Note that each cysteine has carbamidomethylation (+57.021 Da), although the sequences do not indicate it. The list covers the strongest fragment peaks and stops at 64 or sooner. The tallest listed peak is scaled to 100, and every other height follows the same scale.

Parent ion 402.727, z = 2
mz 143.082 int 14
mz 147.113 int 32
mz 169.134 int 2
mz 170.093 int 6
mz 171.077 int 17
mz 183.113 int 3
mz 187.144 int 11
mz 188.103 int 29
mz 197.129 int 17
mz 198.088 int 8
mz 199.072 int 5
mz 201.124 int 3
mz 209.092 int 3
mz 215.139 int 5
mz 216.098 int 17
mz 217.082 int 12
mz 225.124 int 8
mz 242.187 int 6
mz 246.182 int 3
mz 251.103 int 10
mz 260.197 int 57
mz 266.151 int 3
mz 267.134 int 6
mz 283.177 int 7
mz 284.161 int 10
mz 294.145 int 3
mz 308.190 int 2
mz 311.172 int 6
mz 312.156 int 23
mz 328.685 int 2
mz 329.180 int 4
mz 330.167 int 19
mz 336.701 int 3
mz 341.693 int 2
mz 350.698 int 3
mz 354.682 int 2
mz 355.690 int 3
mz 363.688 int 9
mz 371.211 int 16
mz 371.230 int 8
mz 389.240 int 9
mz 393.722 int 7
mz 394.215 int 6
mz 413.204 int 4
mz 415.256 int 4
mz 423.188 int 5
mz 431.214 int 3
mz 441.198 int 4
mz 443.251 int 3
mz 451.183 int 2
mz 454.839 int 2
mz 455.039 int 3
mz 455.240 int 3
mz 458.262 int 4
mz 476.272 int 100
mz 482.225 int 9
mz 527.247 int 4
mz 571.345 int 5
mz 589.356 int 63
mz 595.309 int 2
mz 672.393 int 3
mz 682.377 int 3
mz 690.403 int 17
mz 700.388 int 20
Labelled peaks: y1 at 147.113, y2 at 260.197, y3 at 389.240, y4 at 476.272, y5 at 589.356, y6 at 690.403, b2 at 216.098, b3 at 329.180, y2-H2O at 242.187, y3-H2O at 371.230, y4-H2O at 458.262, y5-H2O at 571.345, y6-H2O at 672.393, y6-H2O++ at 336.701, b2-H2O at 198.088, b2-NH3 at 199.072, b3-H2O at 311.172, b3-NH3 at 312.156, b5-H2O at 527.247, a2 at 188.103, p-H2O++ at 393.722, p-NH3++ at 394.215, internal LS-H2O at 183.113, internal TL-CO at 187.144, internal TL-H2O at 197.129, internal LS at 201.124, internal TL at 215.139, internal SE at 217.082, internal LSE at 330.167, internal TLSE at 431.214, internal LSEI at 443.251
Putative IDs:
#1 NTLSEIK (prob. 99%)
Mods: none | Elemental formula: C34H61N9O13 | Monoisotopic mass: 803.4389 Da | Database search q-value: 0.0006 | Observed mass: 803.439 Da

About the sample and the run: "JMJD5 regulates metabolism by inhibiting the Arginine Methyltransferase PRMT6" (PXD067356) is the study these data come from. Species in the dataset: Homo sapiens and Mus musculus. The sample: genotype: JMJD5 catalytically dead mutant. Protein cleavage by trypsin. Tandem mass spectra were obtained on Orbitrap Fusion Lumos by means of HCD fragmentation.